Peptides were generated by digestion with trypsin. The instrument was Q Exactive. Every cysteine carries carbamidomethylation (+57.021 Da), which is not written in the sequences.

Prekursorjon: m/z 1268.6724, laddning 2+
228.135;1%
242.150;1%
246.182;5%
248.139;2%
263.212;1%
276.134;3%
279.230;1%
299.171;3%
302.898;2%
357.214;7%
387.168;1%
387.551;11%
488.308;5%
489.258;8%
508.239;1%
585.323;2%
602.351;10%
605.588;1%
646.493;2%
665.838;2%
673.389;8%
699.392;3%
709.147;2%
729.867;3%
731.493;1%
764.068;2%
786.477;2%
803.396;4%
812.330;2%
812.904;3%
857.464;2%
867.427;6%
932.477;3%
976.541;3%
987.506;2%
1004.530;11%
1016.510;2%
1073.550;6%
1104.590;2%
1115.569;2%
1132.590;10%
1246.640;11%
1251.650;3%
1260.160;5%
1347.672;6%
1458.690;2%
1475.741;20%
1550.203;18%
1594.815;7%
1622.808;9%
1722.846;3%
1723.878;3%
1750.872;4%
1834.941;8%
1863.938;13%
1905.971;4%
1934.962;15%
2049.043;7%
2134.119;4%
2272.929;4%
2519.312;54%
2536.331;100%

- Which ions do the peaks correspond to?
  246.18	y(2)
488.31	y(4)
602.35	y(5)
673.39	y(6)
786.48	y(7)
276.13	b(2)
489.26	b(4)
699.39	b(6)
857.46	b(8)
1004.53	b(9)
1132.59	b(10)
1246.64	b(11)
1347.67	b(12)
1475.74	b(13)
1622.81	b(14)
1750.87	b(15)
1863.94	b(16)
932.48	b(16)^2
2049.04	b(18)
357.21	y(3)-18
585.32	y(5)-17
987.51	b(9)-17
1115.57	b(10)-17
665.84	b(12)-17^2
729.87	b(13)-17^2
803.40	b(14)-17^2
867.43	b(15)-17^2
1016.51	b(18)-17^2
248.14	a(2)
976.54	a(9)
1104.59	a(10)
1594.82	a(14)
1260.16	p-17^2
2536.33	p
228.14	NL internal
242.15	QL internal
299.17	LAN internal

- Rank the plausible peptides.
  #1 QFGRPISAFQNTQFQLANLEVK | secure, 98%

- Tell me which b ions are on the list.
  b2, b4, b6, b8, b9, b10, b11, b12, b13, b14, b15, b16 and b18.

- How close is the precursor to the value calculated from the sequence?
  Calculated m/z 1268.6690 implies an error of +2.7 ppm.